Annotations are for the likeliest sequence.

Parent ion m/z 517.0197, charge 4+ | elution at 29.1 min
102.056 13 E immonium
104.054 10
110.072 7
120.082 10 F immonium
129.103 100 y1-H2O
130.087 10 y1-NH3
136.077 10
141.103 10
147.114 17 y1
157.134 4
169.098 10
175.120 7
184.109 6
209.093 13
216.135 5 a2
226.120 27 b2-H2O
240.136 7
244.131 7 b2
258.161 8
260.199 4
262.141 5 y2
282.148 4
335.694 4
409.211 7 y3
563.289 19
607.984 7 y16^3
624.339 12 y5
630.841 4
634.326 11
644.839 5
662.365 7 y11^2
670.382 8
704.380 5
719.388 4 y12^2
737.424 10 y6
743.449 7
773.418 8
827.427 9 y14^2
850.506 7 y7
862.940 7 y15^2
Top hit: DKPASENSEEKLISKFDK - secure
Mods: none; Monoisotopic mass: 2064.0375 Da; Bond coverage: 11 of 17; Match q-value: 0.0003; Protein's organism: Homo sapiens; Measured neutral mass: 2064.050 Da; Order not fixed by the main ion series: D1-K2, S5-E6, S8-K11, S14-K15

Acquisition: The sample was taken from Homo sapiens. Experimental condition: treatment: BRG1 immunoprecipitation; extract: chromatin-bound proteins (RIME); method: Q Exactive HF, data-dependent MS2, label-free. Cleavage enzyme: trypsin. Method used for fragmentation: HCD.